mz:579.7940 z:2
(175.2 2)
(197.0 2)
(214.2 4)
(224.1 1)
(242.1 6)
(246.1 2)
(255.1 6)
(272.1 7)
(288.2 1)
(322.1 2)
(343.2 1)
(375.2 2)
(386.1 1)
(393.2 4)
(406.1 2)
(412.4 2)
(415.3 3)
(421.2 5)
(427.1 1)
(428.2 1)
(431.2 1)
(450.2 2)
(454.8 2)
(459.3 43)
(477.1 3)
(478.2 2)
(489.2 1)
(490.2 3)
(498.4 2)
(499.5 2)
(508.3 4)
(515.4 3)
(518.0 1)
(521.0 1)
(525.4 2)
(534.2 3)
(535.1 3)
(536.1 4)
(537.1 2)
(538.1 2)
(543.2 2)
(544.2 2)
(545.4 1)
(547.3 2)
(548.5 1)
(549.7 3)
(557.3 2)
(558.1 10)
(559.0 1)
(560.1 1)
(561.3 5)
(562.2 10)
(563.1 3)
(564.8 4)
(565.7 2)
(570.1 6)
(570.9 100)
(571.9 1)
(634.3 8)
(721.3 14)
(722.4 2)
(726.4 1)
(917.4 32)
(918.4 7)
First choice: QLPVSGSDEAR - 0.99
Precursor mass error: +5.0 ppm | Cleavages seen: 5 of 10 | Species: Acidithiobacillus caldus
Explained peaks: 175.2 = y1 | 214.2 = a2 | 242.1 = b2 | 322.1 = b3-NH3 | 421.2 = b4-NH3 | 459.3 = y9++ | 490.2 = y4 | 508.3 = b5-NH3 | 525.4 = b5 | 570.9 = p-H2O++ | 634.3 = y6 | 721.3 = y7 | 722.4 = y7 isotope | 917.4 = y9 | 918.4 = y9 isotope

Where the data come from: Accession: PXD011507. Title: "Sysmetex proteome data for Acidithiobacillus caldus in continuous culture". The biological source of the sample is Acidithiobacillus caldus. Conditions of this sample: strain: DSM 8584; genome: GCF_000175575.2; setting: axenic continuous culture, 38 °C; medium: Mackintosh basal salt medium with 5 mM potassium tetrathionate, pH 2.0. Digested with trypsin. The instrument was LTQ Orbitrap Elite, and the fragmentation method was CID. Fragment m/z values are accurate only to about 0.5.